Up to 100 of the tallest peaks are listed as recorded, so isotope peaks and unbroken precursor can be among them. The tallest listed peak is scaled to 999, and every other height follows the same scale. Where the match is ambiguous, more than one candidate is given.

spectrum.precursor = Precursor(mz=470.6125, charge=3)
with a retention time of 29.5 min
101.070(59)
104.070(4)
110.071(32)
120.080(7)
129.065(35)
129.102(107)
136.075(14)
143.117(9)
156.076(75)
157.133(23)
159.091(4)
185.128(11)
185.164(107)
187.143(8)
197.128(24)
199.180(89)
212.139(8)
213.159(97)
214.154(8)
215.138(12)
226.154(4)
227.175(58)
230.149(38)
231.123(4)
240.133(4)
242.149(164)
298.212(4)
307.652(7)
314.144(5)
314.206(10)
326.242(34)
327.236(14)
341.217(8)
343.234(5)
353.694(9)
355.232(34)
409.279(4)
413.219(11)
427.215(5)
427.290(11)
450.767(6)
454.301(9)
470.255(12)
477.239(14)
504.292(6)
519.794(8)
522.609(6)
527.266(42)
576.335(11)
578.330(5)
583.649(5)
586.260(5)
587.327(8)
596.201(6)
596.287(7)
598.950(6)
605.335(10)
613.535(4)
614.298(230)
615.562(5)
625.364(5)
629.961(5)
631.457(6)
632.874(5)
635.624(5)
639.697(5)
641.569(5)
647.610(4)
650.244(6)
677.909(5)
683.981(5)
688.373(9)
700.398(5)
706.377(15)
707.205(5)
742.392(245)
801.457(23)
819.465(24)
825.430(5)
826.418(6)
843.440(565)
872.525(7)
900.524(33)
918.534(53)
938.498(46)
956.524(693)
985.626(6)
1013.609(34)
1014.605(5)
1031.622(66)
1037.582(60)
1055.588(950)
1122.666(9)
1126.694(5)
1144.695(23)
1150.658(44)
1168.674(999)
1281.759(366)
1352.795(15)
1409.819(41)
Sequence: GAIIVLTKSGRSAH [0.99]
Formula: C61H108N20O18
Calculated mass: 1408.8150 Da
Bond coverage: 11 of 13
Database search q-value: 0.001
Assignments:
- 101.070: a2
- 110.071: immonium H
- 129.065: b2
- 156.076: y1
- 157.133: AI-CO internal
- 185.128: AI internal
- 185.164: IV-CO internal
- 187.143: LT-CO internal
- 197.128: LT-H2O internal
- 199.180: II-CO internal
- 212.139: TK-H2O internal
- 213.159: IV internal
- 214.154: a3
- 215.138: LT internal
- 227.175: II internal
- 230.149: TK internal
- 242.149: b3
- 298.212: AII internal
- 307.652: y6++
- 314.144: y3
- 314.206: VLT internal
- 326.242: IIV internal
- 327.236: a4
- 343.234: LTK internal
- 355.232: b4
- 413.219: y8-H2O++
- 427.290: IVLT internal
- 454.301: b5
- 527.266: y5
- 596.287: y6-H2O
- 614.298: y6
- 632.874: y12-NH3++
- 742.392: y7
- 825.430: y8-H2O
- 826.418: y8-NH3
- 843.440: y8
- 956.524: y9
- 1037.582: y10-H2O
- 1055.588: y10
- 1150.658: y11-H2O
- 1168.674: y11
- 1281.759: y12
- 1352.795: y13
- 1409.819: precursor

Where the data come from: The sample derives from Bos taurus. Was there a digestion step? No, the peptides were measured without protease treatment.